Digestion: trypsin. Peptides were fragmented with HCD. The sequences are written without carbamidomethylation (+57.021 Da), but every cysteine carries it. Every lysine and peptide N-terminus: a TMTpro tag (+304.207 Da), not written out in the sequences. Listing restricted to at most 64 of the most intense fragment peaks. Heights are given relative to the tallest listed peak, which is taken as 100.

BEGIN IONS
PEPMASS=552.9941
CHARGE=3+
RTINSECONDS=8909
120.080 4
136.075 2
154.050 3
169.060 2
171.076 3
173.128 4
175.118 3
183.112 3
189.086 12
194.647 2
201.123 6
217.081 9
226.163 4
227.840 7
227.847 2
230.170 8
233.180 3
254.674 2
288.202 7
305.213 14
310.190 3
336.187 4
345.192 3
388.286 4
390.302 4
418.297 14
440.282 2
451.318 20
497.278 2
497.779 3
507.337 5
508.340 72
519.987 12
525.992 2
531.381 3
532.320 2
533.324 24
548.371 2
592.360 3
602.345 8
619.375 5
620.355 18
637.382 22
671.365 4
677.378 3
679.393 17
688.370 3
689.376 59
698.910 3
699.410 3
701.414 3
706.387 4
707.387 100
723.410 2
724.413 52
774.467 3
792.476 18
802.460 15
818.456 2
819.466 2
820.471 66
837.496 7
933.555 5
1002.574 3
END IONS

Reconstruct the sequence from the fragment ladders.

The precursor has m/z 552.9941 and charge 3+, which gives a neutral mass of 1655.960 Da.

The y series goes from the C-terminus, and its starting value is water plus a proton (19.018):
y1 451.318: +432.300 = K(+304.21)
y2 508.340: +57.022 = G
y3 637.382: +129.042 = E
y4 724.413: +87.031 = S
y5 837.496: +113.083 = L/I
Step from the last y ion to MH+: 819.47 = an unread stretch

b series (read from the N-terminus; start 1.007, a proton):
b1 418.297: +417.290 = L/I with the terminal +304.21
b2 533.324: +115.027 = D
b3 620.355: +87.031 = S
b4 707.387: +87.032 = S
b5 820.471: +113.084 = L/I
b6 933.555: +113.084 = L/I

The peptide LDSSIISEGK is the match, with a theoretical mass of 1655.959 Da. The masses do not tell L from I, so that choice is not read from the ladders.

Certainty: near certain, 99%
Peak identities:
- internal SI-CO, 173.128
- internal SI-H2O, 183.112
- internal SE-CO, 189.086
- internal SI, 201.123
- internal SE, 217.081
- y1++, 226.163
- y2++, 254.674
- tag ion, 305.213
- y3-H2O++, 310.190
- a1, 390.302
- b1, 418.297
- y1, 451.318
- y2, 508.340
- b2, 533.324
- a3, 592.360
- b3-H2O, 602.345
- y3-H2O, 619.375
- b3, 620.355
- y3, 637.382
- a4, 679.393
- b4-H2O, 689.376
- b4, 707.387
- y4, 724.413
- a5, 792.476
- b5-H2O, 802.460
- b5, 820.471
- y5, 837.496
- b6, 933.555
- b7-H2O, 1002.574